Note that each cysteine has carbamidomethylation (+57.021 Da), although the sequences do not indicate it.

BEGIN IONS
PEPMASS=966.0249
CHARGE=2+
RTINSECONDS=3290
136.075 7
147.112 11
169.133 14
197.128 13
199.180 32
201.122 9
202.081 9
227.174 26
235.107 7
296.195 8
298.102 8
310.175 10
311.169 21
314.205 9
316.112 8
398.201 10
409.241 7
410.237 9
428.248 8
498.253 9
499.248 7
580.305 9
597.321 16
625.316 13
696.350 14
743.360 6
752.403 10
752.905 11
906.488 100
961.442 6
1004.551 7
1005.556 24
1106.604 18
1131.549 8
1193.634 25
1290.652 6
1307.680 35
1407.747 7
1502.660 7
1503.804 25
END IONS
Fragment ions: {"y1 +K": 147.112, "y2 +Y": 310.175, "y3 +V": 409.241, "y5 +SE": 625.316, "y6 +A": 696.350, "y8 +PI": 906.488, "y9 +V": 1005.556, "y10 +T": 1106.604, "y11 +S": 1193.634, "y11++": 597.321, "y12 +N": 1307.680, "y14 +PV": 1503.804, "y14++": 752.403, "b2 +II": 227.174, "b3 +S": 314.205, "b4 +N": 428.248, "y12-NH3": 1290.652, "b3-H2O": 296.195, "b4-H2O": 410.237, "a2": 199.180, "PV-CO internal": 169.133, "PV internal": 197.128, "IS internal": 201.122, "SN internal": 202.081, "NPV internal": 311.169, "SNPV internal": 398.201, "PIASE internal": 498.253, "PVNST internal": 499.248, "Y immonium": 136.075, "y14++ M+1": 752.905}
Call: IISNPVNSTVPIASEVYK - 0.99
Modified residues: none; Formula: C87H143N21O28; Theoretical neutral mass: 1930.0411 Da; Precursor error: -3.1 ppm; Bond coverage: 13 of 17; From protein: Malate dehydrogenase (LOC116287870, A0A6P8H4G2); Residues: 144-161; Measured neutral mass: 1930.035 Da; Termini: one end was not made by the enzyme; Order taken from the database: P5-V6, P11-I12, S14-E15

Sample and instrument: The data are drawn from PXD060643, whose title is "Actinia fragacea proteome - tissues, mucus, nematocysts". The material is from Actinia fragacea. Experimental condition: extract: SDT buffer protein extract, trypsin digest. Proteolytic enzyme: trypsin. Data were collected on Q Exactive HF.